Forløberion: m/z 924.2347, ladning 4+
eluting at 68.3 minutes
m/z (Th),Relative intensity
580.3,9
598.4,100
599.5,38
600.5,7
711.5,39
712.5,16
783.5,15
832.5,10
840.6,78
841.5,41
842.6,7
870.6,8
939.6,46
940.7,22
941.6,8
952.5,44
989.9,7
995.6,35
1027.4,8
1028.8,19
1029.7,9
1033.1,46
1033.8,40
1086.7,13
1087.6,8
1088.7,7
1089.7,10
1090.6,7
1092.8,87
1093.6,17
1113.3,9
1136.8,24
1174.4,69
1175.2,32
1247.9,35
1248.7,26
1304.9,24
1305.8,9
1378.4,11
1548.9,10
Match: [iTRAQ8plex]-FQPALLDLSTVEDHNAQYFNFVELPAAALR
Probability correct: 0.90
Mods: an iTRAQ 8-plex tag on the N-terminus | Chemical formula: C163[13C]7H257N42[15N]O49 | Precursor mass error: -1.3 ppm | Intensity explained: 65% | Bonds covered: 11 of 29 | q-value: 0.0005 | Protein match: Protein O-linked-mannose beta-1,4-N-acetylglucosaminyltransferase 2 (Pomgnt2, Q5NDF0) | Order not shown by the fragments: F1-Q2, P3-D7, L8-A16, P25-R30
Ion assignments: 598.4 y6 | 1092.8 b17^2+ | 840.6 y8 | 1174.4 b18^2+ | 939.6 y9 | 841.5 y8 isotope | 711.5 y7 | 599.5 y6 isotope | 1247.9 b19^2+ | 1304.9 b20^2+ | 940.7 y9 isotope | 1028.8 b16^2+ | 712.5 y7 isotope | 1086.7 y10 | 1378.4 b21^2+ | 1548.9 b24^2+ or y28-18^2+ | 1089.7 b7 | 580.3 b2 | 1087.6 y10 isotope | 1090.6 b7 isotope

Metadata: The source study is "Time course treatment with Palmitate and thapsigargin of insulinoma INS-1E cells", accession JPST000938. Sample source (organism): Rattus rattus. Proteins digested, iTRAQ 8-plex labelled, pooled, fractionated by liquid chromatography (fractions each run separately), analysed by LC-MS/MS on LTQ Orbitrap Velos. Experimental condition: material: INS-1E insulinoma cells; strain: INS-1E. The digestion used trypsin. MS instrument: LTQ Orbitrap Velos | fragmentation: CID. Low-resolution MS/MS; allow 0.5 m/z on fragment masses.